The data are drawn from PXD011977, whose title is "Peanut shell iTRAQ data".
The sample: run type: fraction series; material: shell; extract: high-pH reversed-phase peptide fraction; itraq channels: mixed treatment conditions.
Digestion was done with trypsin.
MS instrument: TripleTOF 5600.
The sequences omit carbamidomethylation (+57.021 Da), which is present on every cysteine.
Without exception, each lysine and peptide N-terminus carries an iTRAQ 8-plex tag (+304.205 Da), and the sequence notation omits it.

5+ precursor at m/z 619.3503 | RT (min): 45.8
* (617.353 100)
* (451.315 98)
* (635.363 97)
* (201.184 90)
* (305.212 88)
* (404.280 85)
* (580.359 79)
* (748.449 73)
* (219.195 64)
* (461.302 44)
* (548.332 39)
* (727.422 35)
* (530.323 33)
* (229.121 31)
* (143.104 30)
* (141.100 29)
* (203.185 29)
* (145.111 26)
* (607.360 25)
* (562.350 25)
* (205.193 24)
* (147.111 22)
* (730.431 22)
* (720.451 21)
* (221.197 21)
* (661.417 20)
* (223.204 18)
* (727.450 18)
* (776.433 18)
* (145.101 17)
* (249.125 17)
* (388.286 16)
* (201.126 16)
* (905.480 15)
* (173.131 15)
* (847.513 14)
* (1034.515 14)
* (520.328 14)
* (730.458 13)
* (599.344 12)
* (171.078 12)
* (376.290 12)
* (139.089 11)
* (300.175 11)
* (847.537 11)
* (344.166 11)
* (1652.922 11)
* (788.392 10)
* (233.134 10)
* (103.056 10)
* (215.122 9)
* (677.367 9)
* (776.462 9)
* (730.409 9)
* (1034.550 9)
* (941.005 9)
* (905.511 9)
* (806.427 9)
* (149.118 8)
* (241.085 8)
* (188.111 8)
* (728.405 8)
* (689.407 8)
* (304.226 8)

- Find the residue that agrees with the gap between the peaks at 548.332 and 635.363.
  Spacing 87.031 -> serine (S), residue mass 87.032.

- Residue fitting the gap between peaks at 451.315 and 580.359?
  The gap amounts to 129.044; the matching residue is glutamate (E) at residue mass 129.043.

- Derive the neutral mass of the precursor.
  Mass (neutral) 3091.715 Da, computed as (m/z − 1.00728) × 5.

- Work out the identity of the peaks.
  y1 (451.315) | y2 (580.359) | y3 (727.422) | b1 (404.280) | b2 (461.302) | b3 (548.332) | b4 (635.363) | b5 (748.449) | b6 (847.513) | b10 (1652.922) | y2-H2O (562.350) | b3-H2O (530.323) | b4-H2O (617.353) | b5-H2O (730.431) | a5 (720.451) | internal DKL (661.417) | cleaved tag (305.212)

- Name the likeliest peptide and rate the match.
  VGSSLVEEDKLDLATSLFEK
Conf.: confident

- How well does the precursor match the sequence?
  That is an error of -8.7 ppm, since the calculated m/z is 619.3557.